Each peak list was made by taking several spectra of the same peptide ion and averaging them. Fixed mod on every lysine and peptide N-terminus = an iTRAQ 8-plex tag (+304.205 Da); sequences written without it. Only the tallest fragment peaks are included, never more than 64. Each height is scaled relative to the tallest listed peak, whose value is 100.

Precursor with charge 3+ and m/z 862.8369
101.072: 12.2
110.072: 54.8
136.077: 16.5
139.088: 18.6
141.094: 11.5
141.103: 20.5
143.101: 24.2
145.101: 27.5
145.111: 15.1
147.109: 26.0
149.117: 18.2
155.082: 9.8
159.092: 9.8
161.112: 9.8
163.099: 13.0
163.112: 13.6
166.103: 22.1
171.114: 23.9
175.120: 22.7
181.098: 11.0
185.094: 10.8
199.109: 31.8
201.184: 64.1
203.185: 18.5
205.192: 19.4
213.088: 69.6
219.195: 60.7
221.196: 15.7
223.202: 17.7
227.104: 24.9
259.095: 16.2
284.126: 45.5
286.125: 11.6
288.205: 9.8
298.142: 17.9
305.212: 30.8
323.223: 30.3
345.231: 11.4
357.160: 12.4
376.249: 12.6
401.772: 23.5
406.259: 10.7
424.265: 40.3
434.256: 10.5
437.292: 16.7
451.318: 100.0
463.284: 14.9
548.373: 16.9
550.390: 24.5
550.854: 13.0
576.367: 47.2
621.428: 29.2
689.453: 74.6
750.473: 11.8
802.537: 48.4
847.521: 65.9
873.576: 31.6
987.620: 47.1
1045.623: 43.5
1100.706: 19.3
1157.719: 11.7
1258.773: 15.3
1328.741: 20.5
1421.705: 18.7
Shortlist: {"TGILLANLGTPDAPTPEAVK": "99%"}
Theoretical neutral mass: 2585.4890 Da | Protein match: Ferrochelatase (hemH, P23871) | Residues: 6-25 | Order taken from the database: P11-A13, P14-T15
Fragment annotation:
451.32: y1
550.39: y2
621.43: y3
750.47: y4
847.52: y5
424.27: y5 2+
1045.62: y7
1328.74: y10
406.26: b1
463.28: b2
576.37: b3
689.45: b4
802.54: b5
873.58: b6
987.62: b7
1100.71: b8
1157.72: b9
1258.77: b10
548.37: a3
171.11: internal GI
181.10: internal TP-H2O
185.09: internal PD-CO
199.11: internal TP
213.09: internal PD
227.10: internal PE
284.13: internal PDA
298.14: internal PEA
305.21: tag ion

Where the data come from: Organism of origin: Escherichia coli. Spectra were acquired by HCD fragmentation.